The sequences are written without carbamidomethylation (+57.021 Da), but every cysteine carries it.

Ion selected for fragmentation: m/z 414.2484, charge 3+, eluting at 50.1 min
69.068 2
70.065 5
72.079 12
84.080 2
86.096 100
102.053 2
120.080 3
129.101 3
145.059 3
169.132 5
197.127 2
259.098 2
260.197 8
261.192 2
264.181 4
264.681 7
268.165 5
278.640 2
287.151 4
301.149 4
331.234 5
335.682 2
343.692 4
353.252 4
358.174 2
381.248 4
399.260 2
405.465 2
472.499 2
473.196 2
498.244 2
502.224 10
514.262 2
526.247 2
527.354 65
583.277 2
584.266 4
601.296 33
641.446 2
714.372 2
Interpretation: DKSGNVLPVALK (confidence 0.90)
Mods: none; Theoretical neutral mass: 1239.7187 Da; Protein: Protein groES (L484_010016, W9QG08); Order taken from the database: D1-N5, P8-V9, L11-K12
Assigned peaks:
| m/z | ion |
|---|---|
| 260.20 | y2 +LK |
| 331.23 | y3 +A |
| 527.35 | y5 +PV |
| 264.18 | y5^2+ |
| 502.22 | b5 |
| 601.30 | b6 +V |
| 301.15 | b6^2+ |
| 714.37 | b7 +L |
| 129.10 | y1-18 |
| 583.28 | b6-18 |
| 584.27 | b6-17 |
| 145.06 | internal SG |
| 169.13 | internal PV-28 |
| 197.13 | internal PV |
| 268.17 | internal PVA |
| 358.17 | internal SGNV |
| 381.25 | internal LPVA |
| 70.07 | imm P |
| 72.08 | imm V |
| 84.08 | imm K-17 |
| 86.10 | imm L/I |

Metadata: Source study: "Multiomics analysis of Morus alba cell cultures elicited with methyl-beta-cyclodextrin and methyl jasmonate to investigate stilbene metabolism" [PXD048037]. The sample under study is from Morus alba. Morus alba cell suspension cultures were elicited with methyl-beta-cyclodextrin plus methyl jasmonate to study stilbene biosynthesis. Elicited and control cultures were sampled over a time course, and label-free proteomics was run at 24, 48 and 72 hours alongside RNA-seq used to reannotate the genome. Experimental condition: material: suspension culture cells; extract: total protein, phenol extraction, tryptic digest. The digestion used trypsin. Acquired on 6550 iFunnel Q-TOF LC/MS with CID.